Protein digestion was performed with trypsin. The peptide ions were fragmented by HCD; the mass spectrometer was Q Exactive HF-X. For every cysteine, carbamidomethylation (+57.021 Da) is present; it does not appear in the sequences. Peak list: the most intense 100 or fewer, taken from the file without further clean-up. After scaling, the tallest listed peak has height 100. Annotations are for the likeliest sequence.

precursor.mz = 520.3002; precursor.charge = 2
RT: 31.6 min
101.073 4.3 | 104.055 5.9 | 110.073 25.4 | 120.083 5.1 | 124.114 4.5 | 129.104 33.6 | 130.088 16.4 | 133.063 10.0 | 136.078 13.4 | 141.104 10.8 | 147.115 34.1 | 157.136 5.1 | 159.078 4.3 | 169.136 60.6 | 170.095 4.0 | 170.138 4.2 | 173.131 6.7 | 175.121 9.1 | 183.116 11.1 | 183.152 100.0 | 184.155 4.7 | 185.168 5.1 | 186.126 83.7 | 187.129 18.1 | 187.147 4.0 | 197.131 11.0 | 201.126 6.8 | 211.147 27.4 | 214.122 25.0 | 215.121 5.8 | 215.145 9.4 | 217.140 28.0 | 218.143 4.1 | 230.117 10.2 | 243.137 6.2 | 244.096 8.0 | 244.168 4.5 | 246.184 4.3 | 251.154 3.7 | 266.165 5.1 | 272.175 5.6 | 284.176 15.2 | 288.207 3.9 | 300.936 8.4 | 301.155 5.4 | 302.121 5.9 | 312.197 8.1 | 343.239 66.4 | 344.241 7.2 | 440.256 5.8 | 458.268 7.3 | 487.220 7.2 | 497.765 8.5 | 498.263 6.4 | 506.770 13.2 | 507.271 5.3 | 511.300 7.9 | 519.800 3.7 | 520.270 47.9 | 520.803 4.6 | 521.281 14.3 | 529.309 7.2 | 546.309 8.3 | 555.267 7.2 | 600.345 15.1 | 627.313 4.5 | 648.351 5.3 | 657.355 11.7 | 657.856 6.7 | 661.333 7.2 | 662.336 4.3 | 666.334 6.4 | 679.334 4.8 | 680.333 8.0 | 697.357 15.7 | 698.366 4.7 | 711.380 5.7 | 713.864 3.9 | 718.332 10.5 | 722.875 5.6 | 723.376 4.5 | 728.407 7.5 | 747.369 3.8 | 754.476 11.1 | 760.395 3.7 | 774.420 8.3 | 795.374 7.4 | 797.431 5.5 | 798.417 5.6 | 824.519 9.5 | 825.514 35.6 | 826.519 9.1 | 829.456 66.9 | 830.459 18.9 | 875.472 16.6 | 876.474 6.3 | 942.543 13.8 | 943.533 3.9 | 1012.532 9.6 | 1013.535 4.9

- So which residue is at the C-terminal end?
  Lysine, K.

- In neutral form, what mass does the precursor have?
  1038.586 Da; that is (m/z − 1.00728) times 2.

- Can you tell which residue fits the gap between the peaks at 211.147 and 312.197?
  The residue mass of threonine (T) is 101.048, which matches the gap of 101.050.

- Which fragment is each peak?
  101.073 [immonium Q]; 129.104 [y1-18]; 130.088 [y1-17]; 147.115 [y1]; 183.152 [a2]; 184.155 [a2 isotope]; 211.147 [b2]; 246.184 [y2]; 301.155 [TQA internal]; 312.197 [b3]; 343.239 [y3]; 344.241 [y3 isotope]; 440.256 [b4]; 458.268 [y4]; 511.300 [b5]; 529.309 [y5]; 600.345 [y6]; 680.333 [b7-17]; 697.357 [b7]; 698.366 [b7 isotope]; 711.380 [y7-17]; 728.407 [y7]; 829.456 [y8]; 830.459 [y8 isotope]; 875.472 [b9-18]; 876.474 [b9-18 isotope]; 942.543 [y9]

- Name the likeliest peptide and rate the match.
  PITQAADPVK (confident)

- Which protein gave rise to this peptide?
  Orotidine 5'-phosphate decarboxylase (pyrF, A0A2R8A063, Carnobacterium divergens), residues 215 to 224.

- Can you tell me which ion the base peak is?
  m/z 183.152 is due to a2, that is, the first 2 residues (PI), charge 1+, minus CO.